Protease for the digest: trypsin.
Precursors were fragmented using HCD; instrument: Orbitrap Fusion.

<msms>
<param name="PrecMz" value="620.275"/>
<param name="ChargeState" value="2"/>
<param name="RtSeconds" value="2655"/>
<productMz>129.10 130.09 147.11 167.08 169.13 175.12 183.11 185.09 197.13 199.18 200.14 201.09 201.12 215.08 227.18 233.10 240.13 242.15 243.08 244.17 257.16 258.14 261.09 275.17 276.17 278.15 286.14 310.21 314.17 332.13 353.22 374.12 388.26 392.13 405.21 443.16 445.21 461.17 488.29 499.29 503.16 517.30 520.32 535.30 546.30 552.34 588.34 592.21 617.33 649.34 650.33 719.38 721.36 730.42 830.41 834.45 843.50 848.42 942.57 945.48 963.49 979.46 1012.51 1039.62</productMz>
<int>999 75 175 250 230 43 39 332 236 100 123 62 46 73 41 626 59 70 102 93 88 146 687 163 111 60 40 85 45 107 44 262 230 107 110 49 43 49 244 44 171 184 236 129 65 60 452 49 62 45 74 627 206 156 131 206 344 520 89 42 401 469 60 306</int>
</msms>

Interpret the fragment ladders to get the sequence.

Taking the precursor at m/z 620.275 with its charge of 2+, we get a neutral mass of 1238.535 Da.

y series | from C-terminus | start H2O + H+ (19.018):
y1 147.11: +128.09 = K
y2 275.17: +128.06 = Q
y3 388.26: +113.09 = L/I
y4 517.30: +129.04 = E
y5 588.34: +71.04 = A
y6 719.38: +131.04 = M
y7 848.42: +129.04 = E
y8 979.46: +131.04 = M
Whole peptide (MH+) minus the last y ion: 260.08 = a gap consistent with E + M

We read the b series from the N-terminus, starting from a proton (1.007):
b2 261.09: +260.08 = a gap consistent with E + M
b3 392.13: +131.04 = M

These singly charged ions give only part of the sequence: <260.08>MEMAELQK. Leu and Ile weigh the same, so both are written L.

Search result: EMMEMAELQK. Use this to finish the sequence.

- EM: calculated 260.083, observed 260.08
Whole peptide: calculated 1238.535 Da, measured 1238.535.

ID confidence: 99%
Interpreted peaks: y1-H2O+ (129.10), y1-NH3+ (130.09), y1+ (147.11), AE internal (201.09), a2+ (233.10), LQ internal (242.15), b2-H2O+ (243.08), y2-H2O+ (257.16), y2-NH3+ (258.14), b2+ (261.09), y2+ (275.17), AEL internal (314.17), EMA internal (332.13), b3-H2O+ (374.12), y3+ (388.26), b3+ (392.13), MAEL internal (445.21), EMAE internal (461.17), y4-H2O+ (499.29), b4-H2O+ (503.16), y4+ (517.30), y5+ (588.34), y6+ (719.38), y7-H2O+ (830.41), y7+ (848.42), y8+ (979.46)
Probably mixed in: FKELADFVNR/2 at m/z 619.83, with y1+ (175.12), b2+ (276.17), b3+ (405.21), y4+ (535.30), y5+ (650.33), y6+ (721.36), y7+ (834.45), y8+ (963.49)